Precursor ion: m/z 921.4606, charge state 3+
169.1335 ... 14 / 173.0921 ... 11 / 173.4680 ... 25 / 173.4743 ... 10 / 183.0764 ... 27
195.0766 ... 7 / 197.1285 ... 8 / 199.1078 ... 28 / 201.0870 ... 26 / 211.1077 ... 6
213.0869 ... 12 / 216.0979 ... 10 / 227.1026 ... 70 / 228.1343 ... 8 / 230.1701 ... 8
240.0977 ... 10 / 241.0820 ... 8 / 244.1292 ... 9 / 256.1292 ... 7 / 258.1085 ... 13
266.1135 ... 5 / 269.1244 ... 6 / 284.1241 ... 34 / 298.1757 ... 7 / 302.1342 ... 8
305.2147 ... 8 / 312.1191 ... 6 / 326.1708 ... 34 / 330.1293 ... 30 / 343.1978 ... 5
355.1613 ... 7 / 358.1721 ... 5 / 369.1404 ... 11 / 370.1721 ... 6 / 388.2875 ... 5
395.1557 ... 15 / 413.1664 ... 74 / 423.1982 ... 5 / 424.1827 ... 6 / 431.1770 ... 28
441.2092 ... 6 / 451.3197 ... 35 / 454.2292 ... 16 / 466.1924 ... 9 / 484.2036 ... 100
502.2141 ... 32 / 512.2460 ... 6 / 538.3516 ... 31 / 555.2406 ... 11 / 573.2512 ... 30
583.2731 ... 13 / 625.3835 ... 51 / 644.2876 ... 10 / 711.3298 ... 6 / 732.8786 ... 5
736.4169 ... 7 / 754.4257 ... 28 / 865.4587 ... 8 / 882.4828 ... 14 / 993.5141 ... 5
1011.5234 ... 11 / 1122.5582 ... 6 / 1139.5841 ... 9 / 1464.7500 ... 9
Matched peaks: 451.3197 y1 +K[+304.2054]; 538.3516 y2 +S; 625.3835 y3 +S; 754.4257 y4 +E; 882.4828 y5 +Q; 1011.5234 y6 +E; 1139.5841 y7 +Q; 1464.7500 y10 +PEV; 732.8786 y10^2; 201.0870 b2 +[+42.0106]-SA; 330.1293 b3 +E; 431.1770 b4 +T; 502.2141 b5 +A; 573.2512 b6 +A; 644.2876 b7 +A; 736.4169 y4-18; 865.4587 y5-17; 993.5141 y6-18; 1122.5582 y7-17; 183.0764 b2-18; 312.1191 b3-18; 413.1664 b4-18; 484.2036 b5-18; 555.2406 b6-18; 173.0921 a2; 302.1342 a3; 169.1335 int PV-28; 197.1285 int PV; 199.1078 int PE-28; 216.0979 int NT; 227.1026 int PE; 228.1343 int VQ; 240.0977 int QE-18; 244.1292 int TAA; 258.1085 int QE; 326.1708 int VPE; 358.1721 int AANT; 454.2292 int PEVQ; 583.2731 int PEVQE; 711.3298 int PEVQEQ; 305.2147 whole tag
Peptide: [+42.0106]-SAETAAANTATAPVPEVQEQESSK[+304.2054]
Probability: 99%
Next best: n/a
Elemental formula: C108[13C]7H188N31[15N]O46; Calculated mass: 2761.3561 Da; Error: +1.4 ppm; Share of listed intensity explained: 80%; From protein: RNA-binding protein SRO9 (SRO9, P25567); Position in protein: 2-25; Taxon: Saccharomyces cerevisiae; Measured neutral mass: 2761.360 Da

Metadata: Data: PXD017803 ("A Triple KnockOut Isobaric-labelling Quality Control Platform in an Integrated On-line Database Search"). The sample comes from Saccharomyces cerevisiae. enzyme=trypsin. The technique used to fragment the peptides was HCD.